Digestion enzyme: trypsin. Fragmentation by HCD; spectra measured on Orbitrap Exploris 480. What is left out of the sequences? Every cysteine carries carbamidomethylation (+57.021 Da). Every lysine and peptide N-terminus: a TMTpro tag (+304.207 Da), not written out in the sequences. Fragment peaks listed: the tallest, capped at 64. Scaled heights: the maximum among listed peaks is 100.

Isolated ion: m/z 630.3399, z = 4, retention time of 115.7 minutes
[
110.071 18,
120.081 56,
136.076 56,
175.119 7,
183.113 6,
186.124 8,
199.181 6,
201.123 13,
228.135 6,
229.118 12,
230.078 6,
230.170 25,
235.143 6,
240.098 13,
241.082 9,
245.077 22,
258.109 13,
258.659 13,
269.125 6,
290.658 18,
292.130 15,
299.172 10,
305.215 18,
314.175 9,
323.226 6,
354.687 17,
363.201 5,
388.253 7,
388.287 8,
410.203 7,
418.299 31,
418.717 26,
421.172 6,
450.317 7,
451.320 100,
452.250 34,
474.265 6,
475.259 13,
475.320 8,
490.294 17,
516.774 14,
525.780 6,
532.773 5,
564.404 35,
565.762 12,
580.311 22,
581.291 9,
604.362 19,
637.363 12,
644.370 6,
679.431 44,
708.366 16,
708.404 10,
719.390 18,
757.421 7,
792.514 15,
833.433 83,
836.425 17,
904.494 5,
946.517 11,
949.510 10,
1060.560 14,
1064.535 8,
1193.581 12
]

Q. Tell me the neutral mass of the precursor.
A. 2517.330 Da, from (m/z − 1.00728) × 4.

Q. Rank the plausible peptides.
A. M[Oxidation]QQQLDEYQELLDIK [0.99]

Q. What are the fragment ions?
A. y1 451.320 | immonium Y 136.076 | y3 679.431 | y2 564.404 | b1 452.250 | b2 580.311 | int DE 245.077 | intact tag 305.215 | y9-NH3(2+) 719.390 | b4 836.425 | b3 708.366 | int YQ 292.130 | y4 792.514 | int LD-CO 201.123 | int QE-H2O 240.098 | int QE 258.109 | b7 1193.581 | int LD 229.118 | b5 949.510 | b6 1064.535 | int EYQ 421.172 | b3-CH4SO 644.370

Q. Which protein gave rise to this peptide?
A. Prelamin-A/C (LMNA, P02545), residues 352 to 366.